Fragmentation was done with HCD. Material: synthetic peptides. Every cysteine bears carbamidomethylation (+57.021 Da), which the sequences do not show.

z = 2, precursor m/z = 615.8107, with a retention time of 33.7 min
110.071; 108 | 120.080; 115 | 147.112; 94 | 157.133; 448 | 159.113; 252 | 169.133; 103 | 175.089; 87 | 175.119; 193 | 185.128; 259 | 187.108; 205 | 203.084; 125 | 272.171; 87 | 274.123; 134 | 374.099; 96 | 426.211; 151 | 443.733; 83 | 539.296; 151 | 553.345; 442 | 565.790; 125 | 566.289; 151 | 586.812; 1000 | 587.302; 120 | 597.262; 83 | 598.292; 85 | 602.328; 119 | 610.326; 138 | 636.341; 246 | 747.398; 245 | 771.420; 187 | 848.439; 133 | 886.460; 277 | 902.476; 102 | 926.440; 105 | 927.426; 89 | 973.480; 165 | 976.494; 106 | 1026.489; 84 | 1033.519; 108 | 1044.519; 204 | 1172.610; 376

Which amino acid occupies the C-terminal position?
Arginine, symbol R.

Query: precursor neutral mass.
(m/z − 1.00728) × 2 = 1229.607 Da.

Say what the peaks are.
y_1 (175.119) | y_2 (272.171) | y_5 (553.345) | y_7 (771.420) | y_8 (886.460) | y_8^2 (443.733) | y_9 (973.480) | y_10 (1044.519) | b_2 (187.108) | y_10-18 (1026.489) | a_2 (159.113)

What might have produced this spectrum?
SVASDSMPALPR (confidence 0.99)